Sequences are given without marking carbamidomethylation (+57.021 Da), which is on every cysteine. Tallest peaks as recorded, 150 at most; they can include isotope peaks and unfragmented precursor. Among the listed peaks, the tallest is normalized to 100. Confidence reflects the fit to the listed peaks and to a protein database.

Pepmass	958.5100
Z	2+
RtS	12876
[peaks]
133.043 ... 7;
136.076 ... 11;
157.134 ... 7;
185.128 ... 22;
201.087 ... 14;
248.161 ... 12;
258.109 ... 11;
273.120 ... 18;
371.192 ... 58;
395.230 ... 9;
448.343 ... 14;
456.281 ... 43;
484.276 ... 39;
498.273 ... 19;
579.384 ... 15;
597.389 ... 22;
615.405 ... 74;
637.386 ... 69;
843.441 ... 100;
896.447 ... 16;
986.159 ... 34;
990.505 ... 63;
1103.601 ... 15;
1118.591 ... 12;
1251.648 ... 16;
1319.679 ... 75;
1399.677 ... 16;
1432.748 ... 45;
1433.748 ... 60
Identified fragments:
498.27  y4
843.44  y7 +PFT
990.51  y8 +F
1103.60  y9 +I
1319.68  y11 +SE
1432.75  y12 +I
185.13  b2 +LA
371.19  b4 +EG
484.28  b5 +I
157.13  a2
456.28  a5
201.09  int. AE
258.11  int. AEG
1433.75  y12 iso1
Best candidate: LAEGIISEIFPFTGFFK
Confidence: 99%
Formula: C95H138N18O24
Calculated monoisotopic mass: 1915.0131 Da
Cleavages seen: 8 of 16
Protein's organism: Caenorhabditis elegans
Order not shown by the fragments: L1-A2, E3-G4, S7-E8, P11-T13, G14-K17

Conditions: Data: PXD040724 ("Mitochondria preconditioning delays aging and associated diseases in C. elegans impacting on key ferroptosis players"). Species sampled: Caenorhabditis elegans. Experimental condition: material: whole worms; extract: tryptic digest of worm lysate. The proteins were cleaved with trypsin. The mass spectrometer was Q Exactive.